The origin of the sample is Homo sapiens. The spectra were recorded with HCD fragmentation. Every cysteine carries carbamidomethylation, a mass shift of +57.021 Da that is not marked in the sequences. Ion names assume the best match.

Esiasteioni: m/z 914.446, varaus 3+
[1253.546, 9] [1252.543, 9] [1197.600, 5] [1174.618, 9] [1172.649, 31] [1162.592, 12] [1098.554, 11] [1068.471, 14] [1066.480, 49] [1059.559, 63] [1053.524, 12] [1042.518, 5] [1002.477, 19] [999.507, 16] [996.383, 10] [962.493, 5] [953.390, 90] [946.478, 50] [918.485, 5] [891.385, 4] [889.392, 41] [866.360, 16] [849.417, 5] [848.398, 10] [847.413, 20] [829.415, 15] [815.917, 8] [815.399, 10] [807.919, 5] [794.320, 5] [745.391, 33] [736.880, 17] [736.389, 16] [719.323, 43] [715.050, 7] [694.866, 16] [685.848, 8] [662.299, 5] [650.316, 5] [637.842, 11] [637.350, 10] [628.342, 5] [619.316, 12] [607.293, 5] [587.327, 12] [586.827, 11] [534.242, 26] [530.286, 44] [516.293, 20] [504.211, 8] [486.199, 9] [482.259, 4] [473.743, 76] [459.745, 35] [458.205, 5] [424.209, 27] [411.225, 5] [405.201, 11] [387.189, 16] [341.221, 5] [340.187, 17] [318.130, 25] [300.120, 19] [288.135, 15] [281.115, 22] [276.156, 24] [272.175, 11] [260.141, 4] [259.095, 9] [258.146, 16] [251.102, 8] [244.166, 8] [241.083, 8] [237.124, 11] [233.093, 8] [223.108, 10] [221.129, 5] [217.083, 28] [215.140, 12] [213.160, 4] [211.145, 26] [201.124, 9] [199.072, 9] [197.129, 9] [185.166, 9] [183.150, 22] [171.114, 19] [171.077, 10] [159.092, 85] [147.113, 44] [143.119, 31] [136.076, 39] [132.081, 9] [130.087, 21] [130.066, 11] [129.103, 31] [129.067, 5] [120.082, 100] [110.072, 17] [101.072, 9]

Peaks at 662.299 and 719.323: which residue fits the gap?
With a residue mass of 57.021, glycine (G) matches the gap of 57.024.

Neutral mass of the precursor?
Take the m/z, subtract 1.00728, multiply what remains by 3, and you get 2740.316 Da.

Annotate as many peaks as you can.
147.113 = y1 | 276.156 = y2 | 405.201 = y3 | 534.242 = y4 | 662.299 = y5 | 719.323 = y6 | 866.360 = y7 | 953.390 = y8 | 1066.480 = y9 | 1252.543 = y10 | 211.145 = b2 | 340.187 = b3 | 411.225 = b4 | 482.259 = b5 | 619.316 = b6 | 847.413 = b9 | 424.209 = b9 2+ | 946.478 = b10 | 473.743 = b10 2+ | 1059.559 = b11 | 530.286 = b11 2+ | 1172.649 = b12 | 586.827 = b12 2+ | 637.350 = b13 2+ | 694.866 = b14 2+ | 745.391 = b15 2+ | 129.103 = y1-H2O | 130.087 = y1-NH3 | 258.146 = y2-H2O | 130.066 = y2-NH3 2+ | 387.189 = y3-H2O | 889.392 = y8-CH4SO | 1002.477 = y9-CH4SO | 628.342 = b13-H2O 2+ | 736.389 = b15-H2O 2+ | 736.880 = b15-NH3 2+ | 829.415 = b16-H2O 2+ | 183.150 = a2 | 918.485 = a10 | 185.166 = int(VL-CO) | 197.129 = int(IT-H2O) | 199.072 = int(TD-H2O) | 201.124 = int(IS) | 213.160 = int(VL) | 215.140 = int(IT) | 217.083 = int(TD) | 241.083 = int(EE-H2O) | 259.095 = int(EE) | 260.141 = int(TW-CO) | 288.135 = int(TW) | 300.120 = int(TDT-H2O) | 318.130 = int(TDT) | 504.211 = int(TDTW) | 101.072 = Imm-Q | 110.072 = Imm-H | 159.092 = Imm-W | 587.327 = b12 2+ M+1 | 1253.546 = y10 M+1

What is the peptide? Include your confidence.
PLEAAHGGNVLITDTWISM(ox)GQEEEK (99%)

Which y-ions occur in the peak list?
y1, y2, y3, y4, y5, y6, y7, y8, y9 and y10.

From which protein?
Ornithine transcarbamylase, mitochondrial (OTC, P00480), residues 250 to 274.